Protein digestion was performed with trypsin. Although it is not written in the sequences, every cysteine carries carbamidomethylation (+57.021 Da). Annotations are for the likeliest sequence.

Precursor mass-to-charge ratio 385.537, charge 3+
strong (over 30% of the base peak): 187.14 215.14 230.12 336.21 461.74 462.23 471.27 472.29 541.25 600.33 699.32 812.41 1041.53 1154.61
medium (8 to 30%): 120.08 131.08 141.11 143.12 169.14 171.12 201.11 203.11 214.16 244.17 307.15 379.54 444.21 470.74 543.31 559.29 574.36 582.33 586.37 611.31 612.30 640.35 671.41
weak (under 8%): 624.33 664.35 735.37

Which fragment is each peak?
{"y2": 307.15, "y3": 444.21, "y4": 541.25, "y5": 612.30, "y6": 699.32, "y7": 812.41, "y8++": 470.74, "y9": 1041.53, "b2": 215.14, "b5": 543.31, "y8-H2O++": 461.74, "y8-NH3++": 462.23, "a2": 187.14, "precursor-H2O+++": 379.54, "precursor": 1154.61, "internal TQ": 230.12}

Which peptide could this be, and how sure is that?
ITQLSAPHCK
Estimated confidence: 0.99
Other candidates: none in contention

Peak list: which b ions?
b2 and b5.